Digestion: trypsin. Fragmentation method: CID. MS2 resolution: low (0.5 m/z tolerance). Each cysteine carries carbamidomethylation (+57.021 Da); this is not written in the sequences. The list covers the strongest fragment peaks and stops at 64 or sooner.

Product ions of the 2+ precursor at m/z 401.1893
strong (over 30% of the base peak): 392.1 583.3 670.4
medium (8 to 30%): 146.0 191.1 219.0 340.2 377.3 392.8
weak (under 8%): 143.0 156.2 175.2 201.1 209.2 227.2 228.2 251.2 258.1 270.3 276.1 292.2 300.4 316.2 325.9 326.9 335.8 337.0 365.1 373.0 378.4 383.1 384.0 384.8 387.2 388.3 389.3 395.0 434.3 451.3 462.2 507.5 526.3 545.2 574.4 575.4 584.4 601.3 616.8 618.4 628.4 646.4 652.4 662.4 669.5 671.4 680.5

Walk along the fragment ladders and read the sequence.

Precursor at m/z 401.1893 and 2+, hence neutral mass 800.364 Da.

The y series is read from the C-terminus and starts from water plus a proton (19.018):
y1 156.2: +137.2 = H
y2 227.2: +71.0 = A
y3 340.2: +113.0 = L/I
y4 526.3: +186.1 = W
y5 583.3: +57.0 = G
y6 670.4: +87.1 = S
Delta mass, final y ion to intact peptide (MH+): 131.0 = M

Take a proton (1.007) as the start and read the b series from the N-terminus:
b2 219.0: +218.0 = possibly A + F, or A + M(+15.99), or M + S
b3 276.1: +57.1 = G
b4 462.2: +186.1 = W
b6 646.4: +184.2 = possibly A + L/I, or P + S
From: last b ion; to: whole peptide (MH+ - H2O); difference: 137.0 = H

matched_peptide = MSGWLAH; calculated_mass = 800.364 Da. The masses do not tell L from I, so that choice is not read from the ladders.

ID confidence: secure, 99%
Ion assignments: y(1)+ (156.2) | a(2)+ (191.1) | b(2)+ (219.0) | y(2)+ (227.2) | b(3)-H2O+ (258.1) | b(3)+ (276.1) | y(3)+ (340.2) | precursor-H2O++ (392.1) | a(4)+ (434.3) | b(4)+ (462.2) | y(4)+ (526.3) | y(5)+ (583.3) | y(5)+ iso1 (584.4) | b(6)+ (646.4) | y(6)-H2O+ (652.4) | y(6)+ (670.4) | y(6)+ iso1 (671.4)